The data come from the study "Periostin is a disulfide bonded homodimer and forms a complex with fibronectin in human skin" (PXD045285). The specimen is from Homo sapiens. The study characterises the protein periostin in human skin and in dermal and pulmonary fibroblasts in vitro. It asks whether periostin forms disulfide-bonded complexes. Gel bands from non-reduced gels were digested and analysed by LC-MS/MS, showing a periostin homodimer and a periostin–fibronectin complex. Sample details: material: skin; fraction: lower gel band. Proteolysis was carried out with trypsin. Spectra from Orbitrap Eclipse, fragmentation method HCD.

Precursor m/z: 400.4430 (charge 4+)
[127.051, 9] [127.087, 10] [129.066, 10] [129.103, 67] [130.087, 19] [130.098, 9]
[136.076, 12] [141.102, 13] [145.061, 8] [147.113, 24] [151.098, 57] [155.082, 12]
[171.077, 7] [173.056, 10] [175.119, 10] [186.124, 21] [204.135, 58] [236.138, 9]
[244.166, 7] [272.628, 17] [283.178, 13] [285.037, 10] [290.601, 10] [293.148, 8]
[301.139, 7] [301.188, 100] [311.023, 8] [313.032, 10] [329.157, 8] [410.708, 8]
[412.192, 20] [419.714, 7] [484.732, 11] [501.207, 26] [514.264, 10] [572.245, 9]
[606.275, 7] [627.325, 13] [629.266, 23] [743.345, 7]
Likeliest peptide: GDRGDAGPK(cam)GADGSPGK
Estimated probability: 0.70
Lower-ranked matches: something else [0.30]
Neutral mass: 1597.743 Da
Ions assigned:
ion	m/z
GP-CO internal	127.087
AG internal	129.066
y1-H2O	129.103
y1-NH3	130.087
a2	145.061
y1	147.113
y3 2+	151.098
GP internal	155.082
b2	173.056
y2-H2O	186.124
y2	204.135
y3-H2O	283.178
y3	301.188
b3	329.157
b10 2+	484.732
b5	501.207
y11 2+	514.264
b6	572.245
b13 2+	606.275
b7	629.266